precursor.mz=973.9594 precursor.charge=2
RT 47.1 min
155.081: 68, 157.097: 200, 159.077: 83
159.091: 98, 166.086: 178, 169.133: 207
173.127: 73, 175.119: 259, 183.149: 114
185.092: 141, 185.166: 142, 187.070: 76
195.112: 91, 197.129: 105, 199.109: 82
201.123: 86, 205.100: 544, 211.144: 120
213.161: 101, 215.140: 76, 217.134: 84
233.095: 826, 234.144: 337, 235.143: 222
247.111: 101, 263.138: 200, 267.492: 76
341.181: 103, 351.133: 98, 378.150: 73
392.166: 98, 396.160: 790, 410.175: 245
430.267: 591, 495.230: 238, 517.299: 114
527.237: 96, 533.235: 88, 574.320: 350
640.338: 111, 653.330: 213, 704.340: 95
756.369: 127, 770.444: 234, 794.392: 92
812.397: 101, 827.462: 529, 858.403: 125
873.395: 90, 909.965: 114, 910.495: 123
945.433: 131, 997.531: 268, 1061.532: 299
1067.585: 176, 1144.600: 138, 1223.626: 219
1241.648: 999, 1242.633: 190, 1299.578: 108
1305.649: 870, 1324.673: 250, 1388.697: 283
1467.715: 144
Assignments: 155.081 internal GP, 157.097 internal VG, 169.133 internal PV-CO, 185.092 internal SP, 197.129 internal PV, 205.100 a2, 233.095 b2, 234.144 y2, 235.143 internal YV-CO, 247.111 internal VM[+15.9949], 263.138 internal YV, 341.181 internal PVGS, 378.150 b3-H2O, 392.166 internal M[+15.9949]PF, 396.160 b3, 410.175 internal YVM[+15.9949], 430.267 y4, 495.230 b4, 517.299 y5, 574.320 y6, 653.330 y13++, 770.444 y8, 827.462 y9, 910.495 y10-CH4SO, 997.531 y11-CH4SO, 1061.532 y11, 1144.600 y12-CH4SO, 1241.648 y13-CH4SO, 1305.649 y13, 1388.697 y14-CH4SO
Proposed peptides:
1. TMYVM[+15.9949]PFSM[+15.9949]GPVGSPVSK (confidence 99%)
PTMs: oxidation on M5 and oxidation on M9; Chemical formula: C86H135N19O26S3; Theoretical neutral mass: 1945.8988 Da; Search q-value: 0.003; Order taken from the database: T1-M2, P6-F7, S8-M9, P11-V12, P15-V16, S17-K18

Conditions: Protein cleavage by trypsin. The measurements were made on Orbitrap Fusion Lumos.